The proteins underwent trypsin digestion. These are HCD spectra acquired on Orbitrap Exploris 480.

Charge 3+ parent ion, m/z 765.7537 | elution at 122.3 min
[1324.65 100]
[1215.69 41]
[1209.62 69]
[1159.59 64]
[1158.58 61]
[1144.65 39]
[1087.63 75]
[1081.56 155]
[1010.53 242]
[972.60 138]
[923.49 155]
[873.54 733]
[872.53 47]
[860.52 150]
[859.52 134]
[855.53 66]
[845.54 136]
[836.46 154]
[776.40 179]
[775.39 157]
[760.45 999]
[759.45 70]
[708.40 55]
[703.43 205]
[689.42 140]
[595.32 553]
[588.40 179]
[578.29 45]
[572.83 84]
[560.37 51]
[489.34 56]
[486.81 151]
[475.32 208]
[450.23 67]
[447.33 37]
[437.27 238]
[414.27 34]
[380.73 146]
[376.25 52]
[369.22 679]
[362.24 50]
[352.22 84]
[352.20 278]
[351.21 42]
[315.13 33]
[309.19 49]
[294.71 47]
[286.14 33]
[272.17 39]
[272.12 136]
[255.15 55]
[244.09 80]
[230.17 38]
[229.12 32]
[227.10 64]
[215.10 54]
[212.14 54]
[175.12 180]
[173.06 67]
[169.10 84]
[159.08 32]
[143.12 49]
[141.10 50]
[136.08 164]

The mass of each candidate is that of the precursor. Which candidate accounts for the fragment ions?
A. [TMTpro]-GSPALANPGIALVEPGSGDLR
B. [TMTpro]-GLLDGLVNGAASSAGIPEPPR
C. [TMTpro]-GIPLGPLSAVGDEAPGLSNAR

Best fit: B
Matched ions (b and y): 2 for A, 17 for B and 3 for C.

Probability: 0.90
Fragment annotation: int. AS = 159.08, int. DG = 173.06, y1 = 175.12, int. PE = 227.10, int. LD = 229.12, y2-17 = 255.15, y2 = 272.17, int. LDG = 286.14, y3-18 = 351.21, y3-17 = 352.20, b1 = 362.24, y3 = 369.22, a2 = 447.33, b2 = 475.32, y5-17 = 578.29, b3 = 588.40, y5 = 595.32, b4 = 703.43, y6 = 708.40, b5 = 760.45, y8 = 836.46, a6 = 845.54, b6-18 = 855.53, b6 = 873.54, y9 = 923.49, b7 = 972.60, y10 = 1010.53, y11 = 1081.56, y13 = 1209.62